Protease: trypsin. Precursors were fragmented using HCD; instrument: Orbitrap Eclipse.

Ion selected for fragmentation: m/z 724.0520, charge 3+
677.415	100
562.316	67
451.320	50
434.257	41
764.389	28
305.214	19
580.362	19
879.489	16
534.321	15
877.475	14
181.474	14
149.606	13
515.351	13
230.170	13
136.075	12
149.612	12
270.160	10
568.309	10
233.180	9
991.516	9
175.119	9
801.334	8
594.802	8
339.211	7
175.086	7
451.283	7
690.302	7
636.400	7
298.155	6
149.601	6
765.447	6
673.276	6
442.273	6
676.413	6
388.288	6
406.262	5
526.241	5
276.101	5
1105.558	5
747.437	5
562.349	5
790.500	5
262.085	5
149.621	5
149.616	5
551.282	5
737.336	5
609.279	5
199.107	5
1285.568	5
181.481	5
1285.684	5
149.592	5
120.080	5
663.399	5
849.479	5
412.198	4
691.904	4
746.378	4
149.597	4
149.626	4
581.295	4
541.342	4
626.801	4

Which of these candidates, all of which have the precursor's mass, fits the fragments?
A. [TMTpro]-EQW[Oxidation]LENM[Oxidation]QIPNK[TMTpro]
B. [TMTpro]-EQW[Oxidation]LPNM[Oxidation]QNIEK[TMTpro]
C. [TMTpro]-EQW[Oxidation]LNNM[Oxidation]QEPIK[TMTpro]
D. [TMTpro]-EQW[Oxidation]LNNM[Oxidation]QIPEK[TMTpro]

(D)
Matched b and y ions: 5 for A, 6 for B, 8 for C and 11 for D.

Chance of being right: 90%
Fragment assignments:
451.320,y1+
580.362,y2+
677.415,y3+
339.211,y3++
790.500,y4+
434.257,b1+
562.316,b2+
764.389,b3+
877.475,b4+
991.516,b5+
1105.558,b6+
562.349,y2-H2O+
746.378,b3-H2O+
406.262,a1+
534.321,a2+
849.479,a4+
262.085,internal-NM[Oxidation]
276.101,internal-M[Oxidation]Q
305.214,tag ion